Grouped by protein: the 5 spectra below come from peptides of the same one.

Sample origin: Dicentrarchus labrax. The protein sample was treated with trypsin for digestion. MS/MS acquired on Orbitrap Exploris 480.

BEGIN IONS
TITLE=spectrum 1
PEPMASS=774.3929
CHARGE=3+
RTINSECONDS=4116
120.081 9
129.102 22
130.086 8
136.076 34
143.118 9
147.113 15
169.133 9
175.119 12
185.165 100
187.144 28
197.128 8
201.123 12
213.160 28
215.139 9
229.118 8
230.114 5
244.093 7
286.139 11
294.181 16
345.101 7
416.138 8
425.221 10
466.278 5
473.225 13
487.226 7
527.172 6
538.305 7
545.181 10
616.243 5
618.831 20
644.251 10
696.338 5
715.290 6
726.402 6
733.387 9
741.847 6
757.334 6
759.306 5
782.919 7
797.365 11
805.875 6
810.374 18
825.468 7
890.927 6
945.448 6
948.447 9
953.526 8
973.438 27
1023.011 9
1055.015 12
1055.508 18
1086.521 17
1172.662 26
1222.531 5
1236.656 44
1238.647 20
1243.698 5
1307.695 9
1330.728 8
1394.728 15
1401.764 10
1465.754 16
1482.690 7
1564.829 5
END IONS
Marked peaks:
175.119,y1 +R
466.278,y3 +YK
726.402,y5 +M[Oxidation]L
825.468,y6 +V
953.526,y7 +Q
1236.656,y9 +PW
618.831,y9 2+
1307.695,y10 +A
1394.728,y11 +S
1465.754,y12 +A
733.387,y12 2+
1564.829,y13 +V
782.919,y13 2+
1055.015,y19 2+
213.160,b2 +IV
757.334,b8
1172.662,y9-CH4SO
1243.698,y10-CH4SO
1330.728,y11-CH4SO
1401.764,y12-CH4SO
1023.011,y19-CH4SO 2+
185.165,a2
201.123,internal EV-CO
229.118,internal EV
230.114,internal ASA
136.076,Y immonium
1055.508,y19 2+ isotope
Assignment: IVGGDDAEVASAPWQVM[Oxidation]LYKR
ID confidence: confident, 99%

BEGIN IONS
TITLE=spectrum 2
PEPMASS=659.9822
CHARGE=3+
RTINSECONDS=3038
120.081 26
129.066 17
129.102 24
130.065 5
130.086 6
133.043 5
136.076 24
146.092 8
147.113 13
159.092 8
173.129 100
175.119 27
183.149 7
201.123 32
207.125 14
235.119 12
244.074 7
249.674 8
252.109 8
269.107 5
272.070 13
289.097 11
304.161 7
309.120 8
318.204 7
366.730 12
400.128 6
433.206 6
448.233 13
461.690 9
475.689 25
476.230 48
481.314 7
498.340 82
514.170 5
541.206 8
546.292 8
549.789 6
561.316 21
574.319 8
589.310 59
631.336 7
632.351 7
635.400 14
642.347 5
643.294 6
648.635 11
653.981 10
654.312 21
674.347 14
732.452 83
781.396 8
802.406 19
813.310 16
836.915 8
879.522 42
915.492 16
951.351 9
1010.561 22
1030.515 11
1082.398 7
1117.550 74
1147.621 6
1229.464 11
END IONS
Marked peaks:
175.119,y1 +R
498.340,y4 +PII
249.674,y4 2+
635.400,y5 +H
318.204,y5 2+
732.452,y6 +P
366.730,y6 2+
879.522,y7 +F
1010.561,y8 +M
1147.621,y9 +H
574.319,y9 2+
631.336,y10 2+ +N
781.396,y12 2+ +NW
289.097,b2 +QC[Carbamidomethyl]
481.314,y4-NH3
836.915,y13-NH3 2+
272.070,b2-NH3
400.128,b3-NH3
514.170,b4-NH3
813.310,b6-H2O
951.351,b7-NH3
475.689,b7-H2O 2+
1082.398,b8-NH3
541.206,b8-H2O 2+
1229.464,b9-NH3
653.981,precursor-H2O 3+
654.312,precursor-NH3 3+
207.125,internal PH-CO
235.119,internal PH
252.109,internal NH
269.107,internal HM
120.081,F immonium
133.043,C(cam) immonium
159.092,W immonium
Assignment: QC[Carbamidomethyl]QNWNHMFPHPIIR
ID confidence: confident, 99%

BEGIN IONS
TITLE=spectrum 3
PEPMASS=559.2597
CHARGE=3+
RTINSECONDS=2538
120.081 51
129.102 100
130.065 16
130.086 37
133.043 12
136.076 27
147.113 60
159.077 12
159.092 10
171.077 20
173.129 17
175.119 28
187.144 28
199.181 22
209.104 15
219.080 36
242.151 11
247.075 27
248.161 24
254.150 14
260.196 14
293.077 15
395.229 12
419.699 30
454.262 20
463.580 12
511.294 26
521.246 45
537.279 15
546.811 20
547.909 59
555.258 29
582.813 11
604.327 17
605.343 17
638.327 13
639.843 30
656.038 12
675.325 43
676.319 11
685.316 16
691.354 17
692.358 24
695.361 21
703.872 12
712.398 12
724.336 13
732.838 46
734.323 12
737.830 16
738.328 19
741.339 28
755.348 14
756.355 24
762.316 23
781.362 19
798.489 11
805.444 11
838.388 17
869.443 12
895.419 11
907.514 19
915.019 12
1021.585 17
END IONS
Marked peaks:
147.113,y1 +K
248.161,y2 +T
395.229,y3 +F
555.258,y4 +C[Carbamidomethyl]
741.339,y5 +W
895.419,y7 +GP
675.325,y11 2+
732.838,y12 2+ +D
521.246,y13 3+ +P
781.362,b7
838.388,b8 +G
419.699,b8 2+
129.102,y1-H2O
130.086,y1-NH3
676.319,b6-H2O
120.081,F immonium
133.043,C(cam) immonium
159.092,W immonium
Assignment: NPDNRPSGPWC[Carbamidomethyl]FTK
ID confidence: confident, 99%

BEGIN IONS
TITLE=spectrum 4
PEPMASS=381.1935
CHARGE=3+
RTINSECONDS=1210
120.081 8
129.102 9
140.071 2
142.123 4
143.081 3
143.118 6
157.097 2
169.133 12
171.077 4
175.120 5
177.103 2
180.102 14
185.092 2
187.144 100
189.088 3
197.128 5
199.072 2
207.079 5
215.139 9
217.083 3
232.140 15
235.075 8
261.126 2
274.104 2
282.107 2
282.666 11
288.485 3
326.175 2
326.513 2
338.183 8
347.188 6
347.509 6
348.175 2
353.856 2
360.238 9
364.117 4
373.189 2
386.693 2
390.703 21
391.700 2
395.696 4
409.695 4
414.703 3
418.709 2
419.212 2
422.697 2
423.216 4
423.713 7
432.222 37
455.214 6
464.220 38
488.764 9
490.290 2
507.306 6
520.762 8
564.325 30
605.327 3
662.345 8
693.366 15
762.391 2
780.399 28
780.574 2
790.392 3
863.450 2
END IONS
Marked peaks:
175.120,y1 +R
232.140,y2 +G
360.238,y3 +K
507.306,y4 +F
564.325,y5 +G
282.666,y5 2+
693.366,y6 +E
347.188,y6 2+
780.399,y7 +S
390.703,y7 2+
464.220,y8 2+ +M[Oxidation]
520.762,y9 2+ +L
347.509,y9 3+
215.139,b2 +TL
338.183,y6-H2O 2+
762.391,y7-H2O
432.222,y8-CH4SO 2+
455.214,y8-H2O 2+
488.764,y9-CH4SO 2+
197.128,b2-H2O
187.144,a2
189.088,internal SE-CO
199.072,internal SE-H2O
207.079,internal M[Oxidation]S-CO
217.083,internal SE
235.075,internal M[Oxidation]S
261.126,internal LM[Oxidation]
274.104,internal SEG
364.117,internal M[Oxidation]SE
120.081,F immonium
Assignment: TLM[Oxidation]SEGFKGR
ID confidence: confident, 99%

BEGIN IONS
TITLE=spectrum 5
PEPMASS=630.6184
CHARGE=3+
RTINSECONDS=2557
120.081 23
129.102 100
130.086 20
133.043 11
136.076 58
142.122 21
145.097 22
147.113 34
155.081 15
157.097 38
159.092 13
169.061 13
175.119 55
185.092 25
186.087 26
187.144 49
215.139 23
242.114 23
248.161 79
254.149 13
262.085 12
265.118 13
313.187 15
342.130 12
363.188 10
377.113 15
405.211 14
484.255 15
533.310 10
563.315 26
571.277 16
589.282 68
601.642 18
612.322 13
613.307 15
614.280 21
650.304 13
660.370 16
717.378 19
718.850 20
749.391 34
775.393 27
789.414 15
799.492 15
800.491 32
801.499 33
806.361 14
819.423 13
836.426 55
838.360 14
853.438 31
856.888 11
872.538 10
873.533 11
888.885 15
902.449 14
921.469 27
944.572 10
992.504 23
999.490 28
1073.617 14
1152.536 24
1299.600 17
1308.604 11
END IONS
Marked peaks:
147.113,y1 +K
248.161,y2 +T
363.188,y3 +D
589.282,y5 +PE
717.378,y6 +K
921.469,y8 +GF
992.504,y9 +A
1152.536,y10 +C[Carbamidomethyl]
1299.600,y11 +F
650.304,y11 2+
838.360,y14 2+ +DNM[Oxidation]
888.885,y15 2+ +T
215.139,b2 +IT
129.102,y1-H2O
130.086,y1-NH3
571.277,y5-H2O
806.361,y14-CH4SO 2+
856.888,y15-CH4SO 2+
187.144,a2
342.130,internal PED
377.113,internal DNM[Oxidation]
120.081,F immonium
133.043,C(cam) immonium
Assignment: ITDNM[Oxidation]FC[Carbamidomethyl]AGFKPEDTK
ID confidence: confident, 99%
Likely co-fragmented peptide: SPGVLKDGHYSWSSTLR, charge 3, m/z 630.65; its peaks: y1 175.119, b2 185.092, b3 242.114, y5 563.315, y6 749.391, y7 836.426, y8 999.490, y11 1308.604

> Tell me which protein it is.
Prothrombin (f2, A0A8C4GZK5).

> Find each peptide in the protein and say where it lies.
QCQNWNHMFPHPIIR (132-146), NPDNRPSGPWCFTK (164-177), IVGGDDAEVASAPWQVMLYKR (358-378), TLMSEGFKGR (485-494), ITDNMFCAGFKPEDTK (537-552).

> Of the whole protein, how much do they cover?
Out of 619 residues, 76; that is 12%.